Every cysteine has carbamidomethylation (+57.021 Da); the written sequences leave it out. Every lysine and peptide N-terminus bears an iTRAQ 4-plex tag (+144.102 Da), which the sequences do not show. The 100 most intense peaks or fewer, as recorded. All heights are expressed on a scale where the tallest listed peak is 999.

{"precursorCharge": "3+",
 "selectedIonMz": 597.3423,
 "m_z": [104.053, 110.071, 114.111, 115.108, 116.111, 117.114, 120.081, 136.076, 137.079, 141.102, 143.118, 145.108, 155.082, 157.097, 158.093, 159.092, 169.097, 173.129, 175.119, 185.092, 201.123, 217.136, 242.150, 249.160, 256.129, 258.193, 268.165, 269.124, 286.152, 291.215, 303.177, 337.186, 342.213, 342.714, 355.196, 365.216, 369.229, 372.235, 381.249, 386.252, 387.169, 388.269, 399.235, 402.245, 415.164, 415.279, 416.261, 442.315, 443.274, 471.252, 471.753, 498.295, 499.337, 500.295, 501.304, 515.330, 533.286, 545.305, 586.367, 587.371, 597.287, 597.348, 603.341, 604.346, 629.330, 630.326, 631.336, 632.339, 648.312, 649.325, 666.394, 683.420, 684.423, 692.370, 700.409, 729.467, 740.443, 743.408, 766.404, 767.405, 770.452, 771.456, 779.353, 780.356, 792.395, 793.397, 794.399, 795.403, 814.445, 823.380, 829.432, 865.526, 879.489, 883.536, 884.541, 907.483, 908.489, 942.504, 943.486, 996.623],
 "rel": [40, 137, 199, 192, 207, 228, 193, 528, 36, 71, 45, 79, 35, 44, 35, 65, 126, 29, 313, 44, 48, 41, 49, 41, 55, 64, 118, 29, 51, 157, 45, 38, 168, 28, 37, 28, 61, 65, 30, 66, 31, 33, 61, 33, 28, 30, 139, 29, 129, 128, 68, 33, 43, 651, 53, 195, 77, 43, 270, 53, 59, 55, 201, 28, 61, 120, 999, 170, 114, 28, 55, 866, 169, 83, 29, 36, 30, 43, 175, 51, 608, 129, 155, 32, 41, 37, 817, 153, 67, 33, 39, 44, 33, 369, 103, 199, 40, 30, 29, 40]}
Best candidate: INAGMYILSPAVLQR
How sure: 0.99
Modifications: only the fixed ones
Formula: C78[13C]3H136N21[15N]O21S
Calculated mass: 1789.0042 Da
Intensity explained: 79%
Bond coverage: 14 of 14
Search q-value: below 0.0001
From protein: Mannose-1-phosphate guanylyltransferase catalytic subunit beta (Gmppb, Q8BTZ7)
Precursor neutral mass: 1789.005 Da
Stretches of unproven order: none
Matched peaks:
104.053,M immonium
114.111,reporter
115.108,reporter
116.111,reporter
117.114,reporter
136.076,Y immonium
137.079,Y immonium iso1
141.102,internal PA-CO
145.108,whole tag
157.097,internal SP-CO
158.093,y(1)-NH3
169.097,internal PA
173.129,internal LS-CO
175.119,y(1)
185.092,internal SP
201.123,internal LS
242.150,internal LQ
256.129,internal SPA
258.193,b(1)
268.165,internal PAV
286.152,y(2)-NH3
303.177,y(2)
342.213,y(6)++
342.714,y(6)++ iso1
355.196,internal SPAV
372.235,b(2)
381.249,internal PAVL
399.235,y(3)-NH3
415.279,a(3)
416.261,y(3)
443.274,b(3)
500.295,b(4)
515.330,y(4)
586.367,y(5)
587.371,y(5) iso1
603.341,a(5)
604.346,a(5) iso1
631.336,b(5)
632.339,b(5) iso1
666.394,y(6)-NH3
683.420,y(6)
684.423,y(6) iso1
766.404,a(6)
767.405,a(6) iso1
770.452,y(7)
771.456,y(7) iso1
794.399,b(6)
795.403,b(6) iso1
865.526,y(8)-H2O
879.489,a(7)
883.536,y(8)
884.541,y(8) iso1
907.483,b(7)
908.489,b(7) iso1
996.623,y(9)

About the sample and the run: The sample under study is from Mus musculus. Recorded for this sample: material: sperm; itraq mix: Cmtm4 knockout and wild type. Proteins were subjected to digestion with trypsin. The spectra were recorded on Q Exactive.